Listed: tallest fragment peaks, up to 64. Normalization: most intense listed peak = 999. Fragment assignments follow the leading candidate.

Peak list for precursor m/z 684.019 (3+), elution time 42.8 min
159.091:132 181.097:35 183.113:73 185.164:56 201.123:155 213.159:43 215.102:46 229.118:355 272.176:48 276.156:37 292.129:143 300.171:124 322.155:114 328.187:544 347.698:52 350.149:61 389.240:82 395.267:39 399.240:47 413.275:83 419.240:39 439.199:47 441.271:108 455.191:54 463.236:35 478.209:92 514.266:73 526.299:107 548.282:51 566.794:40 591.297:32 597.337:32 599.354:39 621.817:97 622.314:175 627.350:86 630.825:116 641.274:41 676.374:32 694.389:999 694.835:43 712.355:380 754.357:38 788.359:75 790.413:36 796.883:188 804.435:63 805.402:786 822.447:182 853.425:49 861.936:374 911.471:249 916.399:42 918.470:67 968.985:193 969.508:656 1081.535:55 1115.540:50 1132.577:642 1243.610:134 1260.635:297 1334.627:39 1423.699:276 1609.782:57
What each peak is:
mz,ion
159.09,imm W
185.16,int VL-28
201.12,a2
213.16,int VL
215.10,int DV
229.12,b2
272.18,int LW-28
276.16,y2
292.13,int YQ
300.17,int LW
322.16,int WY-28
328.19,b3
347.70,y6(2+)
350.15,int WY
389.24,y3
399.24,int VLW
413.28,a4
419.24,int PAHL
439.20,int QYF
441.27,b4
455.19,int YQY
463.24,int LWY
478.21,int WYQ
514.27,int DVLW
526.30,y4
548.28,int PAHLE
566.79,y9(2+)
591.30,int LWYQ
597.34,y5
599.35,a5
621.82,y10-18(2+)
622.31,y10-17(2+)
627.35,b5
630.83,y10(2+)
641.27,int WYQY
676.37,y6-18
694.39,y6
712.36,y11(2+)
790.41,b6
796.88,y12-17(2+)
804.44,y7-18
805.40,y12(2+)
822.45,y7
853.43,y13-17(2+)
861.94,y13(2+)
911.47,y14(2+)
918.47,b7
968.99,y15(2+)
969.51,y8
1081.54,b8
1132.58,y9
1243.61,y10-17
1260.64,y10
1423.70,y11
1609.78,y12
Proposed sequence: LDVLWYQYFQPAHLEK, probability 0.99
Modifications: none
Chemical formula: C100H140N22O25
Explained intensity: 95%
Bonds covered: 14 of 15
Protein's organism: Ferrimicrobium acidiphilum
Observed mass: 2049.035 Da
Cleavage: one end was not made by the enzyme
Order not fixed by the main ion series: E15-K16

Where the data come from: The sample derives from Ferrimicrobium acidiphilum DSM 19497. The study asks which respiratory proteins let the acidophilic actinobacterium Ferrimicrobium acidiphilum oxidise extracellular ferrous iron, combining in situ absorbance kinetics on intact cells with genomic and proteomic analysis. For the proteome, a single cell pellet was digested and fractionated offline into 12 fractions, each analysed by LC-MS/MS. Experimental condition: strain: DSM 19497; material: cells. Protease for the digest: trypsin. The spectra come from Orbitrap Fusion, and fragmentation was by HCD.